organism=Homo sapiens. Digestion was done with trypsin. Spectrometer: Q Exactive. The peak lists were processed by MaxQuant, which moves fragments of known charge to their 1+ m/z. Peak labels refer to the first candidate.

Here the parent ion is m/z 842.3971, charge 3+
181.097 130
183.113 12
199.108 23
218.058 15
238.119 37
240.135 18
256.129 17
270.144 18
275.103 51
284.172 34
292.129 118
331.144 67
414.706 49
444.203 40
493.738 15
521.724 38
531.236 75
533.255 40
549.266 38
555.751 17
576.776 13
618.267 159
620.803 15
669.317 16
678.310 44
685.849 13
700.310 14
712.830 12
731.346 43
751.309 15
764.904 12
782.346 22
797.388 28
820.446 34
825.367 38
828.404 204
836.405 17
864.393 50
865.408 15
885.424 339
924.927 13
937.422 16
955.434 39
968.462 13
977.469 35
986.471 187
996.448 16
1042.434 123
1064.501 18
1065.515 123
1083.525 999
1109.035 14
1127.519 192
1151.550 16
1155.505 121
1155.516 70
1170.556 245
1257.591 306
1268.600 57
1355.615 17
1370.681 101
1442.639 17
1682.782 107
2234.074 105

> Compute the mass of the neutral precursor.
2524.169 Da, where the mass equals 3 times (m/z − 1.00728).

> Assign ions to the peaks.
181.097 [int(PT-H2O)] | 199.108 [int(PT)] | 218.058 [int(C(cam)G)] | 238.119 [int(PTG-H2O)] | 256.129 [int(PTG)] | 275.103 [b2-NH3+] | 284.172 [y2+] | 292.129 [b2+] | 331.144 [b5-NH3++] | 414.706 [y7++] | 444.203 [y3+] | 493.738 [y9++] | 521.724 [b8++] | 531.236 [y4+] | 533.255 [y10-H2O++] | 549.266 [b4+] | 576.776 [y11-H2O++] | 618.267 [y5+] | 669.317 [b11-H2O++] | 678.310 [b5+] | 685.849 [y13++] | 712.830 [b12-H2O++] | 731.346 [y6+] | 828.404 [y7+] | 836.405 [precursor-H2O+++] | 885.424 [y8+] | 968.462 [y9-H2O+] | 986.471 [y9+] | 1042.434 [b8+] | 1065.515 [y10-H2O+] | 1083.525 [y10+] | 1127.519 [a9+] | 1155.516 [b9+] | 1170.556 [y11+] | 1257.591 [y12+] | 1268.600 [b10+] | 1355.615 [b11+] | 1370.681 [y13+] | 1682.782 [y16-H2O+] | 2234.074 [y20+]

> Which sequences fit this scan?
YQKEEFC(cam)GLLSSPTGPLSSC(cam)HK
ID confidence: 99%
Other possibilities: nothing close